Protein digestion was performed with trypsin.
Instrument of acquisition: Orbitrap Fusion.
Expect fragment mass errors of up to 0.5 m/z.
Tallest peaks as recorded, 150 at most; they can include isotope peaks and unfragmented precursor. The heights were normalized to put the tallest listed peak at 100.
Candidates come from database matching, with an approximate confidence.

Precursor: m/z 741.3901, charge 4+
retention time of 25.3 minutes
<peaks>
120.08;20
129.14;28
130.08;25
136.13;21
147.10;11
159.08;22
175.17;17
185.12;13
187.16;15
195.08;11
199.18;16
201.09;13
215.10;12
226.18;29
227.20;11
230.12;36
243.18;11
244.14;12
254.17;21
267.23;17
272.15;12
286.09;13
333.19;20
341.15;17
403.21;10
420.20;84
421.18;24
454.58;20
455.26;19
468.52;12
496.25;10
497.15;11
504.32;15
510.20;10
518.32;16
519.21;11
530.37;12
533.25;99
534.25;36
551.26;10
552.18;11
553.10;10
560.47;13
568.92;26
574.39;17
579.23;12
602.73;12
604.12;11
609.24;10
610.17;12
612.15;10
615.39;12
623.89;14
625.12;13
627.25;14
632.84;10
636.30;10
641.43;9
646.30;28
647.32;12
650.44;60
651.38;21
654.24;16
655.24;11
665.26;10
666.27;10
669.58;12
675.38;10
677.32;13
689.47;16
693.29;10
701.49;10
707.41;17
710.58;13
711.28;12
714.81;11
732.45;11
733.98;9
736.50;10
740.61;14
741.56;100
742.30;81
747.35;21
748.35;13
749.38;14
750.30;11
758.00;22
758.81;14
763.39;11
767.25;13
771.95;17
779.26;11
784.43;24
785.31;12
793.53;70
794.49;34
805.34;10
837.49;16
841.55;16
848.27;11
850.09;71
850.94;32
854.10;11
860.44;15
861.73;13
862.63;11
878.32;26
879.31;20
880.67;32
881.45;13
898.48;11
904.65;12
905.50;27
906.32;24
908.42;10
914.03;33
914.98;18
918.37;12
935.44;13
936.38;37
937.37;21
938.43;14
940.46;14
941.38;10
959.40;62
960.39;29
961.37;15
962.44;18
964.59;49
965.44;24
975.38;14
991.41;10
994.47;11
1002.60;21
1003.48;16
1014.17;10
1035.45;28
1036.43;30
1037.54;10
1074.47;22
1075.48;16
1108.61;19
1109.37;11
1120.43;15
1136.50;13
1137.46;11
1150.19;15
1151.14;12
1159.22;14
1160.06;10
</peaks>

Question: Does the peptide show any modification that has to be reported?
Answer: No, there is none to report.

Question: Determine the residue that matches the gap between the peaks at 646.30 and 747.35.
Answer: They sit 101.05 apart, and that matches threonine (T) (residue mass 101.05).

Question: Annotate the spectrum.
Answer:
y3 +ASR	333.19
y4 +S	420.20
y5 +I	533.25
y6 +I	646.30
y7 +T	747.35
y9 +PD	959.40
y10 +D	1074.47
y12(2+) +PK	650.44
y14(2+) +TN	758.00
y15(2+) +A	793.53
y16(2+) +I	850.09
y17(2+) +Q	914.03
y18(2+) +T	964.59
y19(2+) +V	1014.17
b3 +GTL	272.15
b6 +IGH	579.23
b7 +N	693.29
b9 +GW	936.38
b10 +V	1035.45
b11 +T	1136.50
b17(2+)	880.67
b19(2+) +KD	1002.60
b22(2+) +PDT	1159.22
b9-H2O	918.37
y4 M+1	421.18
y5 M+1	534.25
y6 M+1	647.32
y7 M+1	748.35
b9 M+1	937.37
y9 M+1	960.39
y10 M+1	1075.48
b11 M+1	1137.46

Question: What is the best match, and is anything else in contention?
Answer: GTLIGHNGWVTQIATNPKDPDTIISASR (prob. 99%)